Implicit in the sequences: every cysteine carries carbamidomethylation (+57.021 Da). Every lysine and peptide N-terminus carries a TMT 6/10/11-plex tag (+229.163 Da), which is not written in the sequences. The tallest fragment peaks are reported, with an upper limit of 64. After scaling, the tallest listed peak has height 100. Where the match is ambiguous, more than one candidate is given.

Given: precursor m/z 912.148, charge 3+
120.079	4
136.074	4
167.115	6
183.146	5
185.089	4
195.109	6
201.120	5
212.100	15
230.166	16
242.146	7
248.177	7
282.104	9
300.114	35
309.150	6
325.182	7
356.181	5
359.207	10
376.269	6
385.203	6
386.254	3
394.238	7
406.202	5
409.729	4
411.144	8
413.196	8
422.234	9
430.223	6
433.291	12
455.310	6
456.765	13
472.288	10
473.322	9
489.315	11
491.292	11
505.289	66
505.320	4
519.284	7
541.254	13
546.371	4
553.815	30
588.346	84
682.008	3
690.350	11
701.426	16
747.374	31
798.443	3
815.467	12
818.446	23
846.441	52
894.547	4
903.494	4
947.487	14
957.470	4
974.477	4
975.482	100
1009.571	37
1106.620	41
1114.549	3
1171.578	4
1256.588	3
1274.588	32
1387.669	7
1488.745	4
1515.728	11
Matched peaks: 491.292: y2 | 588.346: y3 | 701.426: y4 | 815.467: y5 | 456.765: y6^2+ | 1009.571: y7 | 505.289: y7^2+ | 1106.620: y8 | 553.815: y8^2+ | 359.207: b1 | 472.288: b2 | 690.350: b3 | 747.374: b4 | 846.441: b5 | 975.482: b6 | 1274.588: b9 | 1387.669: b10 | 1515.728: b11 | 798.443: y5-NH3 | 957.470: b6-H2O | 1256.588: b9-H2O | 818.446: a5 | 947.487: a6 | 167.115: internal PP-CO | 185.089: internal PS | 195.109: internal PP | 212.100: internal PN | 242.146: internal LQ | 282.104: internal PSD-H2O | 300.114: internal PSD | 309.150: internal PPN | 325.182: internal PNL | 406.202: internal PPPN | 413.196: internal VEPS | 422.234: internal PPNL | 455.310: internal PK | 519.284: internal PPPNL | 541.254: internal PSDLQ | 230.166: intact tag
Interpretation: EIW(diox)GVEPSDLQIPPPNLPKD (highly likely, 90%)
Formula: C119[13C]8H198N26[15N]2O38
Matched intensity: 85%
Cleavages seen: 16 of 19
Source protein: Glycogen phosphorylase, brain form (Pygb, Q8CI94)
Species: Mus musculus
Order taken from the database: P7-D9, K19-D20

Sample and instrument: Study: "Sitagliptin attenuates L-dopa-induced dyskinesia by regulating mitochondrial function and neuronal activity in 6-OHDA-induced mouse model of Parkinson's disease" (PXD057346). The material is from Mus musculus. Recorded for this sample: run type: fraction series; material: striatum; mixed conditions: vehicle + L-dopa and sitagliptin + L-dopa; fraction: fraction 01. The digest was prepared with trypsin. Precursors were fragmented using HCD; instrument: Orbitrap Exploris 240.